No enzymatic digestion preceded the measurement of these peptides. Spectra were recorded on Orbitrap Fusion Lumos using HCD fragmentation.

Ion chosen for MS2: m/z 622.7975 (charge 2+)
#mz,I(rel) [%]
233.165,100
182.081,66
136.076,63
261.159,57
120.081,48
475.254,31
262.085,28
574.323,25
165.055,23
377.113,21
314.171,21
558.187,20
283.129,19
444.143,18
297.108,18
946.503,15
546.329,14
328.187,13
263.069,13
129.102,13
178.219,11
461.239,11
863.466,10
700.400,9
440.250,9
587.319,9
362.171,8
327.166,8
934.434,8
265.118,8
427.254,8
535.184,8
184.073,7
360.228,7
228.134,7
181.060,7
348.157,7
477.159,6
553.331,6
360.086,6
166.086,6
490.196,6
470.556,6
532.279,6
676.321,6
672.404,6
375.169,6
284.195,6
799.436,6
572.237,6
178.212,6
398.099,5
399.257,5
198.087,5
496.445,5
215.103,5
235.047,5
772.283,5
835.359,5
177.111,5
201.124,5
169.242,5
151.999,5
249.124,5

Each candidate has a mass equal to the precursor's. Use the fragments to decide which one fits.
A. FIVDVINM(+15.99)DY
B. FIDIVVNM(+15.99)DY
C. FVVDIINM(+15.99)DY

Best fit: A
b and y ions matched: 8 for A, 5 for B and 6 for C.

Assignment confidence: 0.99
Marked peaks: immonium F (120.081), immonium Y (136.076), y1 (182.081), internal VD (215.103), internal IN (228.134), a2 (233.165), b2 (261.159), internal NM(+15.99) (262.085), internal M(+15.99)D (263.069), y2 (297.108), internal VDV (314.171), internal IVD (328.187), b3 (360.228), internal INM(+15.99) (375.169), internal NM(+15.99)D (377.113), internal IVDV (427.254), y3 (444.143), b4 (475.254), internal INM(+15.99)D (490.196), a5 (546.329), y4 (558.187), b5 (574.323)